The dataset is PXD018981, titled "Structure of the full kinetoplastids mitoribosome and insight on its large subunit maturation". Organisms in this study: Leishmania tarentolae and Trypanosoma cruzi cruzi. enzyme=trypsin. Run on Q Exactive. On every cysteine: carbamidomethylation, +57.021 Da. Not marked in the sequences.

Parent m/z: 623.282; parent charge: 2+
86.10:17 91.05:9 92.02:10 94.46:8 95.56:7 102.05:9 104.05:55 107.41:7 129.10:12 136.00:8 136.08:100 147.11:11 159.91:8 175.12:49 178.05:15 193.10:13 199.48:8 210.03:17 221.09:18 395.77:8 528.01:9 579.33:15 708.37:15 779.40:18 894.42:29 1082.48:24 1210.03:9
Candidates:
* YGMDAEEFKR (99%)
Elemental formula: C54H80N14O18S
Theoretical neutral mass: 1244.5496 Da
Bonds covered: 7 of 9
Protein: 39S ribosomal protein L28, mitochondrial (LtaPh_3027400, A0A640KN30)
Residues: 204-213
Protein's organism: Leishmania tarentolae
Order taken from the database: E7-K9
Fragment annotation:
102.05 Imm-E
104.05 Imm-M
136.08 Imm-Y
175.12 y1
193.10 a2
221.09 b2
579.33 y4
708.37 y5
779.40 y6
894.42 y7
1082.48 y9